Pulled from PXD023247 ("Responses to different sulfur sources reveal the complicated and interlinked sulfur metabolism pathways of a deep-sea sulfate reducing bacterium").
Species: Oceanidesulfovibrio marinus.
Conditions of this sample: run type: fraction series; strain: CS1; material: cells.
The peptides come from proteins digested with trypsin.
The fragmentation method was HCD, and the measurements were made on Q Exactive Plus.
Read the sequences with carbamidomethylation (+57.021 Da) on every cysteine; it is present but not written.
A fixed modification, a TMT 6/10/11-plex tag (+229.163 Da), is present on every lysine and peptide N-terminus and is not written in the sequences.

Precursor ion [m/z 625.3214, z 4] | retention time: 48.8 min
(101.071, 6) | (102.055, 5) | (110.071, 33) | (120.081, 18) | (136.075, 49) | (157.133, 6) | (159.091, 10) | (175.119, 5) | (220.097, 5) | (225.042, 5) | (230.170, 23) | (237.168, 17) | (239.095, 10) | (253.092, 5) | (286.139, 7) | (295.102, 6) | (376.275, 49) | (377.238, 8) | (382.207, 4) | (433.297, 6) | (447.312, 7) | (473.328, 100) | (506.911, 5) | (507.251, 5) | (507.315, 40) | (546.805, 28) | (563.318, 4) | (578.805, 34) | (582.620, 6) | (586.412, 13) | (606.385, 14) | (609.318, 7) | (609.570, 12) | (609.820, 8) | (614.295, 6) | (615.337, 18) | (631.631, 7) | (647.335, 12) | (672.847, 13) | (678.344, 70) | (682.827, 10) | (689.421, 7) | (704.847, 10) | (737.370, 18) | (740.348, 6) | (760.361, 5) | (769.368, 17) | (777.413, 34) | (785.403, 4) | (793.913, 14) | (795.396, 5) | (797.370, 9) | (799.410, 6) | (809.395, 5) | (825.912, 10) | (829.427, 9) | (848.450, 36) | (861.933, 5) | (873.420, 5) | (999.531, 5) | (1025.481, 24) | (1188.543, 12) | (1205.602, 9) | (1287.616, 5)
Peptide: no confident match